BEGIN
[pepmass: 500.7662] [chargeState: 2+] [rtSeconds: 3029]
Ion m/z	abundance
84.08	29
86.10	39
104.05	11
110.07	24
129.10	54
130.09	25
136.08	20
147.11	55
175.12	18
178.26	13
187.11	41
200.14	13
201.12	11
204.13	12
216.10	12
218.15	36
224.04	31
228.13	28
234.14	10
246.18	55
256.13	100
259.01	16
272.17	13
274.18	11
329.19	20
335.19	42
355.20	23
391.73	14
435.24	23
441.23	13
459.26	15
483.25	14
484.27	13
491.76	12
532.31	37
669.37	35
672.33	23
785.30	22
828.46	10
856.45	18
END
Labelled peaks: y1 147.11; y2 234.14; y5 532.31; y6 669.37; y6++ 335.19; y7++ 391.73; y8++ 435.24; y1-H2O 129.10; y1-NH3 130.09; precursor-H2O++ 491.76; immonium K-NH3 84.08; immonium L/I 86.10; immonium M 104.05; immonium H 110.07
Best candidate: MSLHAVQSK
Confidence in the match: near certain
Alternatives: none
Chemical formula: C42H73N13O13S | Theoretical neutral mass: 999.5172 Da | Order not fixed by the main ion series: A5-Q7

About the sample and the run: Recorded for this sample: organism: Saccharomyces cerevisiae. Peptides were generated by digestion with trypsin. Fragmentation = HCD.